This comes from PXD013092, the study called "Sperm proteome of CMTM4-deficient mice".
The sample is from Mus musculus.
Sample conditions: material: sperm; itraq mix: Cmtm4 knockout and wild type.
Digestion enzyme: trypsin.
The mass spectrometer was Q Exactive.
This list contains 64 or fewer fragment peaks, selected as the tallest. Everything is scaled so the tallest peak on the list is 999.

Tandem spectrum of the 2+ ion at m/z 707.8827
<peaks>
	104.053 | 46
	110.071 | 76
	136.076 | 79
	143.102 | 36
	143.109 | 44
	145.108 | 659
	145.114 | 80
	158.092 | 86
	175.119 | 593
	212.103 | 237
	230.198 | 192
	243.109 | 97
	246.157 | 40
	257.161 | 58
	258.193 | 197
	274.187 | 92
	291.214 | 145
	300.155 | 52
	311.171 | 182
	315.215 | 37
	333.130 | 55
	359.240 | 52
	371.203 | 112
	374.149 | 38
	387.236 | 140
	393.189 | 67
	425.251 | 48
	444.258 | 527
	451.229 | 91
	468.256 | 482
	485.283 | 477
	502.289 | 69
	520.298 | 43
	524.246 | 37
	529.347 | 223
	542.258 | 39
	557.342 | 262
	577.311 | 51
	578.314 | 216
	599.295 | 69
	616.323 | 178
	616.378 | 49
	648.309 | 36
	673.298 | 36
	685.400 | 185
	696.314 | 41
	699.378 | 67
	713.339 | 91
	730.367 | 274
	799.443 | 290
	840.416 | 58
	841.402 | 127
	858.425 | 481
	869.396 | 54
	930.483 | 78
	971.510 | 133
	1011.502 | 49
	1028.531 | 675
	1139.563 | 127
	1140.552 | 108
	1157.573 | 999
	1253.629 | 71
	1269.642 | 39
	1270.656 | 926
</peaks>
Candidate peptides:
* (itraq4)-IEGIQNMPNVR - 99%
Elemental formula: C57[13C]3H103N18[15N]O18S
Calculated monoisotopic mass: 1413.7520 Da
Precursor error: -0.8 ppm
Taxon: Mus musculus
Order taken from the database: P8-N9
Fragment ions: 175.119 -> y1; 274.187 -> y2; 485.283 -> y4; 616.323 -> y5; 730.367 -> y6; 858.425 -> y7; 971.510 -> y8; 1028.531 -> y9; 1157.573 -> y10; 258.193 -> b1; 387.236 -> b2; 444.258 -> b3; 557.342 -> b4; 685.400 -> b5; 799.443 -> b6; 930.483 -> b7; 158.092 -> y1-NH3; 257.161 -> y2-NH3; 371.203 -> y3-NH3; 468.256 -> y4-NH3; 599.295 -> y5-NH3; 300.155 -> y5-NH3^2+; 713.339 -> y6-NH3; 841.402 -> y7-NH3; 1011.502 -> y9-NH3; 1139.563 -> y10-H2O; 1140.552 -> y10-NH3; 230.198 -> a1; 359.240 -> a2; 529.347 -> a4; 212.103 -> internal PN; 243.109 -> internal QN; 311.171 -> internal PNV; 374.149 -> internal QNM; 104.053 -> imm. M; 145.108 -> tag ion